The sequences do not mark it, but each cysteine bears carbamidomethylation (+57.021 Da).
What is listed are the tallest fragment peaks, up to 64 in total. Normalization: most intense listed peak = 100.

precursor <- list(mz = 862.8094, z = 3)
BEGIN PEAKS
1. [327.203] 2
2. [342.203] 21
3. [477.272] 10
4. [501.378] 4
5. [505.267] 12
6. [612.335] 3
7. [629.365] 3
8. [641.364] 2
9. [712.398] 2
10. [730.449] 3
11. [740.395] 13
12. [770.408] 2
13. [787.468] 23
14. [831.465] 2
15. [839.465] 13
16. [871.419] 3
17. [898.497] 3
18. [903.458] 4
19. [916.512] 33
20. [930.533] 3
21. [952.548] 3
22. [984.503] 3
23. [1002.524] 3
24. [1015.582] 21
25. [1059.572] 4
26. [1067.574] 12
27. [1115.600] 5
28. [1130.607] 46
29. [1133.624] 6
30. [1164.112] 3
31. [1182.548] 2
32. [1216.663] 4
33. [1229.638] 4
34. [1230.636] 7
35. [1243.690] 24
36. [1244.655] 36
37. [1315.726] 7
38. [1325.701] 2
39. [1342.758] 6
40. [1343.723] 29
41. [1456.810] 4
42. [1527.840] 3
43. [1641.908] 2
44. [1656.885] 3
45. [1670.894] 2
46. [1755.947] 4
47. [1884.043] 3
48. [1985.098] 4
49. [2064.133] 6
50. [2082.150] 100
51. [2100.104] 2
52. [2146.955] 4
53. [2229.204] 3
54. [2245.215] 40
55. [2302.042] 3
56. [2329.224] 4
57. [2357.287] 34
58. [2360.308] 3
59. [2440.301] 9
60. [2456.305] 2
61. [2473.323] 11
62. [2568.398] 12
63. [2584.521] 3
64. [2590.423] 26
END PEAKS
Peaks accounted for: 501.378 = y4; 730.449 = y6; 787.468 = y7; 916.512 = y8; 1015.582 = y9; 1130.607 = y10; 1243.690 = y11; 1342.758 = y12; 1527.840 = y14; 1656.885 = y15; 1755.947 = y16; 1884.043 = y17; 1985.098 = y18; 2082.150 = y19; 2245.215 = y20; 2473.323 = y22; 342.203 = b3; 505.267 = b4; 831.465 = b7; 930.533 = b8; 1059.572 = b9; 1244.655 = b11; 1343.723 = b12; 1456.810 = b13; 1670.894 = b15; 1164.112 = b21 2+; 2440.301 = b22; 898.497 = y8-H2O; 2064.133 = y19-H2O; 2456.305 = y22-NH3; 1325.701 = b12-H2O; 477.272 = a4; 1216.663 = a11; 1315.726 = a12; 327.203 = int. PTK; 612.335 = int. PTKVEG
Top hit: LDIYPTKVEGQVIN[Deamidated]VEGNDKILK (99%)
Matched intensity: 73%
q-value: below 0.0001
Precursor neutral mass: 2585.406 Da
Order not fixed by the main ion series: D2-I3, G10-Q11, N18-D19, K20-I21

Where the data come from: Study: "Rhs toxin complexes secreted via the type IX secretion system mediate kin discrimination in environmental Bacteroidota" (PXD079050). Species: Chryseobacterium nematophagum. Experimental condition: material: culture supernatant (secreted proteins); genotype: wild type; time: overnight culture; extract: TCA precipitation. Proteins were cut into peptides with trypsin. Mass spectrometer used: timsTOF HT.